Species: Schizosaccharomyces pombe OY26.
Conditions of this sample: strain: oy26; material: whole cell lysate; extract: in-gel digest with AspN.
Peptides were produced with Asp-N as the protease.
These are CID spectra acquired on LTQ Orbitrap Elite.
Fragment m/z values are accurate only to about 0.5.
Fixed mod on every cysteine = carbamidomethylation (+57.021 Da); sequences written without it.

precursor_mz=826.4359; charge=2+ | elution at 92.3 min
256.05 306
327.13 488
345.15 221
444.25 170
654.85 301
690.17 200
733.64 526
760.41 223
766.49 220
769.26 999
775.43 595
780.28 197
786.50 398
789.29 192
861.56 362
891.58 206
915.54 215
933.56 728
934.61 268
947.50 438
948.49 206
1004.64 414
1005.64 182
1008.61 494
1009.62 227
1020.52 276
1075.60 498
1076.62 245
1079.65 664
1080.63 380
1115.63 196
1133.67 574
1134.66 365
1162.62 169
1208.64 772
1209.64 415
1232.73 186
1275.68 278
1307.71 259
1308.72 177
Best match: DASAVEAFRKSLTSLG
Estimated confidence: 99%
Could also be: -
Modifications: none | Molecular formula: C71H118N20O25 | Theoretical neutral mass: 1650.8577 Da | Explained intensity: 62% | Protein's organism: Schizosaccharomyces pombe | Observed mass: 1650.857 Da | Residues the ladder does not order: T13-G16
Peak annotations:
769.26 → y15^2
1208.64 → y11
1079.65 → y10
733.64 → y14^2
1075.60 → b10
1008.61 → y9
327.13 → b4-18
947.50 → b9
1209.64 → y11 13C
1080.63 → y10 13C
861.56 → y8
256.05 → b3-18
654.85 → y12^2
1275.68 → b12
1307.71 → y12
1076.62 → b10 13C
1009.62 → y9 13C
345.15 → b4
948.49 → b9 13C
690.17 → y13^2
1308.72 → y12 13C
444.25 → b5
1162.62 → b11